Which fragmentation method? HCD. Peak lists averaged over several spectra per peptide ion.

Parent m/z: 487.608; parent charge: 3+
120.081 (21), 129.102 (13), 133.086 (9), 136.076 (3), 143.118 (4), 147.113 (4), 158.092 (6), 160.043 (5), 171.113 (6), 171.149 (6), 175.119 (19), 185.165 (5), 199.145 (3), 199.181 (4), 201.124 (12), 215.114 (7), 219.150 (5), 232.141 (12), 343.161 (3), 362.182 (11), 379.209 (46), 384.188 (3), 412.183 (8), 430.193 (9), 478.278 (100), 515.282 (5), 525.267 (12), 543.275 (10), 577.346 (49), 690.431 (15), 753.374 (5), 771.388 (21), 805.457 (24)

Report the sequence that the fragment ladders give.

Neutral mass 1459.802 Da (precursor m/z 487.608, 3+).

y ladder (C-terminus first), start = water + proton (19.018):
y1 175.119: +156.101 = R
y2 232.141: +57.022 = G
y3 379.209: +147.068 = F
y4 478.278: +99.069 = V
y5 577.346: +99.068 = V
y6 690.431: +113.085 = L/I
y7 805.457: +115.026 = D
Remaining mass between the last y ion and MH+: 655.35 = a stretch that the mass alone does not identify

b ladder, starting at 1.007 for a proton, read from the N-terminus:
b2 171.113: +170.106 = a gap consistent with A + V, or G + L/I
b4 343.161: +172.048 = a gap consistent with D + G
b5 430.193: +87.032 = S
b6 543.275: +113.082 = L/I
b8 771.388: +228.113 = a gap consistent with D + L/I, or E + V, or M + P

The complement of y 805.457 lies 113.08 from b 543.275: L/I

Combined: <gap 170.106><gap 172.048>SLLDLVVFGR. These steps give only the mass of each gap. Read L as L or I.

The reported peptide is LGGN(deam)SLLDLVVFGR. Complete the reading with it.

170.106 Da is LG, whose residues add up to 170.106.
172.048 Da is GN(deam), whose residues add up to 172.048.
Total: 1459.803 Da calculated, 1459.802 Da from the precursor.

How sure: confident
Fragment assignments: immonium F 120.081; a2 143.118; y1-NH3 158.092; b2 171.113; int(VV-CO) 171.149; y1 175.119; int(VV) 199.145; int(SL) 201.124; y2-NH3 215.114; y2 232.141; b4 343.161; y3-NH3 362.182; y3 379.209; b5-H2O 412.183; b5 430.193; y4 478.278; a6 515.282; b6-H2O 525.267; b6 543.275; y5 577.346; y6 690.431; b8-H2O 753.374; b8 771.388; y7 805.457